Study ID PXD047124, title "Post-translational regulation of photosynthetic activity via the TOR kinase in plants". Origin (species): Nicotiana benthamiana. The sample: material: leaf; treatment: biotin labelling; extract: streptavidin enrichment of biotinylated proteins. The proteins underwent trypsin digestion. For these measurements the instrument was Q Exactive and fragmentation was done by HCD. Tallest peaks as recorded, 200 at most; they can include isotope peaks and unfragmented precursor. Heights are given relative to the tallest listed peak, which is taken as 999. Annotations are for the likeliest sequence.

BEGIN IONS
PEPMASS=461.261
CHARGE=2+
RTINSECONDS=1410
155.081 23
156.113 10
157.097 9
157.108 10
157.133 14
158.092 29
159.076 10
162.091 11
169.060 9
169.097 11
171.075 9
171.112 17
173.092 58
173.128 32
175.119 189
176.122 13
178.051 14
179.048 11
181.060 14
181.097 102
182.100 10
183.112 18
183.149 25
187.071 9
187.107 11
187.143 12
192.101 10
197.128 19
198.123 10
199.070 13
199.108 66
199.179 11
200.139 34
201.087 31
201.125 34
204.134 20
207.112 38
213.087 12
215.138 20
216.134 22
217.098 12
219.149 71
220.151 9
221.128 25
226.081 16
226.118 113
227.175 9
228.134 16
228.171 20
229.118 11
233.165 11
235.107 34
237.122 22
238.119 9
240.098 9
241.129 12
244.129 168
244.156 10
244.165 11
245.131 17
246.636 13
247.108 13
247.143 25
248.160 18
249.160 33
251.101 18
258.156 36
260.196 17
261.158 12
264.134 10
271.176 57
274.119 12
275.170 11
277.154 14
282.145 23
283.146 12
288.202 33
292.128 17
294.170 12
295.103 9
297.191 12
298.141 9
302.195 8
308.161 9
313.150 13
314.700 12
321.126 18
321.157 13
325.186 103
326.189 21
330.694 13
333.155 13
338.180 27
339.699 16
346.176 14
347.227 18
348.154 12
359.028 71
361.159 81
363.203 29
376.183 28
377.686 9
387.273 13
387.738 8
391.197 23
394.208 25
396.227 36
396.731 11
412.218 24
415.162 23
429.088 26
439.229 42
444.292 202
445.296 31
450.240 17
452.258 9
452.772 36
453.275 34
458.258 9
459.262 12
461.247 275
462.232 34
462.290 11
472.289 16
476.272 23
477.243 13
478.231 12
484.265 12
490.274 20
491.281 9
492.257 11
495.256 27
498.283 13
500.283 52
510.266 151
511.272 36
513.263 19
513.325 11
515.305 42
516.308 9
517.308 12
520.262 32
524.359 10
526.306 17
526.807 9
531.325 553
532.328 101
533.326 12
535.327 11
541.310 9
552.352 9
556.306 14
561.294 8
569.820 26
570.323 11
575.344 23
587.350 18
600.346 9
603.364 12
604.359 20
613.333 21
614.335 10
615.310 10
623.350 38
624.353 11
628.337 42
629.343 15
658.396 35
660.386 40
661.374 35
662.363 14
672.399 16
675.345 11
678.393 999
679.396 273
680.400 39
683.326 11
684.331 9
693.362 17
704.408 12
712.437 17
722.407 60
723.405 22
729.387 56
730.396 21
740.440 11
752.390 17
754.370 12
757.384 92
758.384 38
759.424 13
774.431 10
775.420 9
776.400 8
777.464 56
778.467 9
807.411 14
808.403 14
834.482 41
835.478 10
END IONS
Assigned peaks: 175.119: y1+ +R; 288.202: y2+ +I; 387.273: y3+ +V; 444.292: y4+ +G; 531.325: y5+ +S; 678.393: y6+ +F; 339.699: y6++; 777.464: y7+ +V; 834.482: y8+ +G; 244.129: b3+ +SGV; 391.197: b4+ +F; 478.231: b5+ +S; 157.108: y1-H2O+; 158.092: y1-NH3+; 271.176: y2-NH3+; 660.386: y6-H2O+; 330.694: y6-H2O++; 226.118: b3-H2O+; 729.387: b8-H2O+; 216.134: a3+; 363.203: a4+; 452.258: p-H2O++; 157.097: int GV; 207.112: int FS-CO; 217.098: int FS-H2O; 219.149: int VF-CO; 235.107: int FS; 247.143: int VF; 274.119: int FSG-H2O; 292.128: int FSG; 176.122: y1+ isotope; 220.151: int VF-CO isotope; 245.131: b3+ isotope; 445.296: y4+ isotope; 532.328: y5+ isotope; 679.396: y6+ isotope; 680.400: y6+ 2nd isotope; 730.396: b8-H2O+ isotope; 778.467: y7+ isotope
Proposed peptides:
- SGVFSGVIR, 99%
Modified residues: none
Calculated monoisotopic mass: 920.5080 Da
Cleavages seen: 8 of 8
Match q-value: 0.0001
Observed mass: 920.507 Da
Likely co-fragmented peptide: TRLEQEIATYR, charge 3, m/z 460.58; its peaks: 258.156: b2+; 338.180: y2+; 439.229: y3+; 500.283: b4+; 510.266: y4+; 623.350: y5+; 628.337: b5+; 752.390: y6+; 757.384: b6+